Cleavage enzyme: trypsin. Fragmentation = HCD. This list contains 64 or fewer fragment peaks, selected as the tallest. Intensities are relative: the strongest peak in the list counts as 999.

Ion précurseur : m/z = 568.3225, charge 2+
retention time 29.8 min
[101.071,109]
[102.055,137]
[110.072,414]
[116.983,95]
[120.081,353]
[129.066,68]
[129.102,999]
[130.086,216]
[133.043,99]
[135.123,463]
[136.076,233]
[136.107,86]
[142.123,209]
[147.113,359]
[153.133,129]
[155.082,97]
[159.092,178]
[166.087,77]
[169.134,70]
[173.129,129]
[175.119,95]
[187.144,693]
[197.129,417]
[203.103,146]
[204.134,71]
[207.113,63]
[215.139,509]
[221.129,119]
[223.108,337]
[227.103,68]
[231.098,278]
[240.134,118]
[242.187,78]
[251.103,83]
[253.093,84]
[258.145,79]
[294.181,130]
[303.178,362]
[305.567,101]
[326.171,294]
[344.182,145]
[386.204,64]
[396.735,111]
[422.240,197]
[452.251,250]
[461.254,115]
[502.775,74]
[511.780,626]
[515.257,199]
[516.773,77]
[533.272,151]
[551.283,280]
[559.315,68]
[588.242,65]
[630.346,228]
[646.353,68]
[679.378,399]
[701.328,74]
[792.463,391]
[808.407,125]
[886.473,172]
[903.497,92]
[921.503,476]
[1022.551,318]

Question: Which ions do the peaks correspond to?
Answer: 101.071 = int(GA-CO) | 102.055 = imm E | 120.081 = imm F | 129.066 = int(GA) | 129.102 = y1-H2O | 130.086 = y1-NH3 | 147.113 = y1 | 187.144 = a2 | 197.129 = b2-H2O | 203.103 = int(TE-CO) | 215.139 = b2 | 231.098 = int(TE) | 240.134 = int(KE-H2O) | 242.187 = int(IK) | 258.145 = int(KE) | 294.181 = y2 | 326.171 = b3-H2O | 344.182 = b3 | 386.204 = int(KEGA) | 396.735 = y7 2+ | 422.240 = y4 | 452.251 = y8-H2O 2+ | 461.254 = y8 2+ | 502.775 = y9-H2O 2+ | 511.780 = y9 2+ | 533.272 = y5-H2O | 551.283 = y5 | 559.315 = precursor-H2O 2+ | 679.378 = y6 | 792.463 = y7 | 903.497 = y8-H2O | 921.503 = y8 | 1022.551 = y9

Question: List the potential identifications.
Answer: ITEIKEGAFK
Confidence: almost certain

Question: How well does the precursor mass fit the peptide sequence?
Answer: Theoretical m/z = 568.3215, thus error = +1.7 ppm.

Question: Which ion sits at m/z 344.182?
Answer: m/z 344.182: b3, the first 3 residues (ITE), charge 1+.

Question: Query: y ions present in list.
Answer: y1, y2, y4, y5, y6, y7, y8 and y9.

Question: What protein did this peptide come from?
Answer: Decorin (Dcn, P28654), residues 88 to 97.